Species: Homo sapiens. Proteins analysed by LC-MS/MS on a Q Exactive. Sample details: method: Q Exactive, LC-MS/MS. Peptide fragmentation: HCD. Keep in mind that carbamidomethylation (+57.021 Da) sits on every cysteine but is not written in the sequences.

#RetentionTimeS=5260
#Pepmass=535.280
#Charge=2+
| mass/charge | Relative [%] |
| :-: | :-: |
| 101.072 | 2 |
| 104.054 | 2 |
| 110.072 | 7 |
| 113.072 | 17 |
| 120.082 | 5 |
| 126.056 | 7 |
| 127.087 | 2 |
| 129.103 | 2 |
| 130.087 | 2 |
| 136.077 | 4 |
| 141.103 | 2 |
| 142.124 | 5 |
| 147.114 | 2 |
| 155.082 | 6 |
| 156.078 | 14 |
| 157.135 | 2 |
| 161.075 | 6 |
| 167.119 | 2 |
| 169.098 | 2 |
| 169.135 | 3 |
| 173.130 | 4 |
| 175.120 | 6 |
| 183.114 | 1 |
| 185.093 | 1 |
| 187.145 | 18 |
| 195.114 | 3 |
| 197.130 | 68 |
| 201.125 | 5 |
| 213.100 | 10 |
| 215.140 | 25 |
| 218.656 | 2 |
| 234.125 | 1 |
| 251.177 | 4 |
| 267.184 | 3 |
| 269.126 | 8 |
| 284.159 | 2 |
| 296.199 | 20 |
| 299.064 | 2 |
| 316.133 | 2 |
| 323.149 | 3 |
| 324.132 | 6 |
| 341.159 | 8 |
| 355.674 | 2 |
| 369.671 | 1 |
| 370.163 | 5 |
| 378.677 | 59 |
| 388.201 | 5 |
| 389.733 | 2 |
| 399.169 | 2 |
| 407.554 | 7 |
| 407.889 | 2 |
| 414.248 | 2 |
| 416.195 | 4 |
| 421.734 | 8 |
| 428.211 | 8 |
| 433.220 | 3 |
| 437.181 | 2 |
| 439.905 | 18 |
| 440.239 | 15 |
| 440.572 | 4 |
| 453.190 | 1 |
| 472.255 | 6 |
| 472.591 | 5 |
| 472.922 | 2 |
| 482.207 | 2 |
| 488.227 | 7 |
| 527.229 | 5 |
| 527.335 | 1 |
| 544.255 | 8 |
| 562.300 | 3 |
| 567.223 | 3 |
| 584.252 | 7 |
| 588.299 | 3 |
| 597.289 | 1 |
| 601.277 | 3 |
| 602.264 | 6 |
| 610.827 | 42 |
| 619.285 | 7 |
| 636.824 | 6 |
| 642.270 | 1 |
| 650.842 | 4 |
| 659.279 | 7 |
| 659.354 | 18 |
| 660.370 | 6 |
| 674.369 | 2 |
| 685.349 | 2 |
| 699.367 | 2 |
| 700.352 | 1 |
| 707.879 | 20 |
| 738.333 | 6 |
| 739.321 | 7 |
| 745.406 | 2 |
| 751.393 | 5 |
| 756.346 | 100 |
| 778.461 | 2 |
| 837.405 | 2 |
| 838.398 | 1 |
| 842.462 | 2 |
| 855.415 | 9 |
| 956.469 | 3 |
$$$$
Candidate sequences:
  ITVPGNFQGH | 99%
Monoisotopic mass: 1068.5352 Da; Taxon: Homo sapiens; Measured neutral mass: 1068.545 Da; Order not fixed by the main ion series: P4-N6
Peak identities: y1 = 156.078 | y2 = 213.100 | y3 = 341.159 | y4 = 488.227 | y7 = 756.346 | y7++ = 378.677 | y8 = 855.415 | y8++ = 428.211 | y9 = 956.469 | b2 = 215.140 | y3-H2O = 323.149 | y3-NH3 = 324.132 | y6-NH3 = 642.270 | y7-NH3 = 739.321 | y7-NH3++ = 370.163 | b2-H2O = 197.130 | b3-H2O = 296.199 | a2 = 187.145 | int. PG-CO = 127.087 | int. PG = 155.082 | int. TV-CO = 173.130 | int. TV-H2O = 183.114 | int. TV = 201.125 | int. PGN = 269.126 | int. PGNF = 416.195 | int. PGNFQ = 544.255 | int. PGNFQG = 601.277 | imm Q = 101.072 | imm H = 110.072 | imm F = 120.082